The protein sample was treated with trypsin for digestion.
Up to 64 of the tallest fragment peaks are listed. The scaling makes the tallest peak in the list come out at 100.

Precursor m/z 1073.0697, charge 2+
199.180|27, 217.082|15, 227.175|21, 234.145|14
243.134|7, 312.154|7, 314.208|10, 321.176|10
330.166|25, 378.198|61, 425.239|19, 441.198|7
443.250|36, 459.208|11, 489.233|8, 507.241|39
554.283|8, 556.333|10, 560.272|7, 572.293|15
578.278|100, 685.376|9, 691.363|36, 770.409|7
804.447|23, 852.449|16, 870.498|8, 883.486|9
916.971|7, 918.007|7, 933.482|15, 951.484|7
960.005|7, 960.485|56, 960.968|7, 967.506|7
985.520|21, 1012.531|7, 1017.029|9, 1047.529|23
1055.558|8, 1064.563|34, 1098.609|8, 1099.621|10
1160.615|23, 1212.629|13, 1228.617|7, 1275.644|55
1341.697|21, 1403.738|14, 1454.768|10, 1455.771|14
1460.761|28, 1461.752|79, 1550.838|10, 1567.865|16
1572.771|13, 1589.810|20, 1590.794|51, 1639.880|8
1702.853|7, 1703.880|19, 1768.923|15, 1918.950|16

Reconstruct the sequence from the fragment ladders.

At charge 2+, a precursor m/z of 1073.0697 gives a neutral mass of 2144.125 Da.

y ladder (C-terminus first), start = water + proton (19.018):
y2 234.145: +215.127 = a gap, perhaps K + S
y3 321.176: +87.031 = S
y4 378.198: +57.022 = G
y5 507.241: +129.043 = E
y6 578.278: +71.037 = A
y7 691.363: +113.085 = L/I
y8 804.447: +113.084 = L/I
y9 933.482: +129.035 = E
y10 1047.529: +114.047 = N
y11 1160.615: +113.086 = L/I
y12 1275.644: +115.029 = D
y13 1403.738: +128.094 = K
y14 1460.761: +57.023 = G
y15 1589.810: +129.049 = E
y 1918.950: +329.140 = a gap of unknown composition
From the final y ion to the full peptide (MH+): 226.18 = maybe L/I + L/I

b ions read from the N-terminal end; the starting point is a proton (1.007):
b2 227.175: +226.168 = maybe L/I + L/I
b3 314.208: +87.033 = S
b4 443.250: +129.042 = E
b5 556.333: +113.083 = L/I
b6 685.376: +129.043 = E
b8 870.498: +185.122 = a gap, perhaps G + K
b9 985.520: +115.022 = D
b10 1098.609: +113.089 = L/I
b12 1341.697: +243.088 = a gap, perhaps D + Q, or E + N, or G + W
b13 1454.768: +113.071 = L/I
b14 1567.865: +113.097 = L/I

From these steps alone: (226.168 Da)SELEGKDLNELLAEGS(215.127 Da). L is written for L/I.

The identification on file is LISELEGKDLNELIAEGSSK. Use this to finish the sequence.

226.168 = LI (calculated 226.168)
215.127 = SK (calculated 215.127)
Its calculated mass is 2144.121 Da, and the precursor gives 2144.125.

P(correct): 99%
Ion assignments: a2+ 199.180, internal-SE 217.082, b2+ 227.175, y2+ 234.145, internal-EL 243.134, internal-ISE-H2O 312.154, b3+ 314.208, y3+ 321.176, internal-ISE 330.166, y4+ 378.198, b4-H2O+ 425.239, b4+ 443.250, internal-SELE 459.208, y5-H2O+ 489.233, y5+ 507.241, b5+ 556.333, y6-H2O+ 560.272, y11-NH3++ 572.293, y6+ 578.278, b6+ 685.376, y7+ 691.363, y8+ 804.447, b8+ 870.498, y9+ 933.482, b9-H2O+ 967.506, b9+ 985.520, y10+ 1047.529, precursor-NH3++ 1064.563, b10+ 1098.609, b10+ isotope 1099.621, y11+ 1160.615, y12+ 1275.644, b12+ 1341.697, y13+ 1403.738, b13+ 1454.768, b13+ isotope 1455.771, y14+ 1460.761, b14-NH3+ 1550.838, b14+ 1567.865, y15-NH3+ 1572.771, y15+ 1589.810, y18+ 1918.950